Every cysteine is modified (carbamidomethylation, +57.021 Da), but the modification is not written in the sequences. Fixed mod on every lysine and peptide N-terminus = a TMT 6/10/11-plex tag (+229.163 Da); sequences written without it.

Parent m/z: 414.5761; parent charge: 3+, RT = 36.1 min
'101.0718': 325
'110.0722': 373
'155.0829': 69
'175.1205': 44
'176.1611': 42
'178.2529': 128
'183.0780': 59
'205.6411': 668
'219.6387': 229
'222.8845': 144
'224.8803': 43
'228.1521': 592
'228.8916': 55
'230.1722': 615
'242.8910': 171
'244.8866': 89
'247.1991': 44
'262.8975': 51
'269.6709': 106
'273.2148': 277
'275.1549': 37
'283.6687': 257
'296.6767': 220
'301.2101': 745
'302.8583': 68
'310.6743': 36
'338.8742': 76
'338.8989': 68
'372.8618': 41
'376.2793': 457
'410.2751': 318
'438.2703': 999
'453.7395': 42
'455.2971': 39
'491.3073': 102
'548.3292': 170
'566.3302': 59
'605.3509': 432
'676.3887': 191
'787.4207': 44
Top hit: AHQAGGDK - 0.99
Molecular formula: C47[13C]8H90N14[15N]2O16; Theoretical neutral mass: 1240.6930 Da; Error: +10.8 ppm; Backbone bonds with an ion: 7 of 7; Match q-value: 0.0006; Source protein: Ferredoxin (Dhaf_2795, B8FXA0); Protein positions: 495-502; Observed mass: 1240.706 Da; Termini: one end was not made by the enzyme; Order taken from the database: none
Explained peaks: b2 at 438.2703; b1 at 301.2101; whole tag at 230.1722; y1 at 376.2793; y4 at 605.3509; imm. H at 110.0722; imm. Q at 101.0718; a2 at 410.2751; a1 at 273.2148; b3 2+ at 283.6687; b2 2+ at 219.6387; y5 at 676.3887; y3 at 548.3292; y2 at 491.3073; b3 at 566.3302; y6-NH3 at 787.4207; b3-NH3 2+ at 275.1549; b4-NH3 2+ at 310.6743

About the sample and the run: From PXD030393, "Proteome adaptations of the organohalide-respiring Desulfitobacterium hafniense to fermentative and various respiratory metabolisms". The sample is from Desulfitobacterium hafniense DCB-2. Sample details: strain: DCB-2; material: cells; extract: OFF-Gel peptide fraction; fraction: 09. Proteolysis: trypsin. Spectra were acquired by HCD fragmentation; the instrument was Orbitrap Fusion Lumos.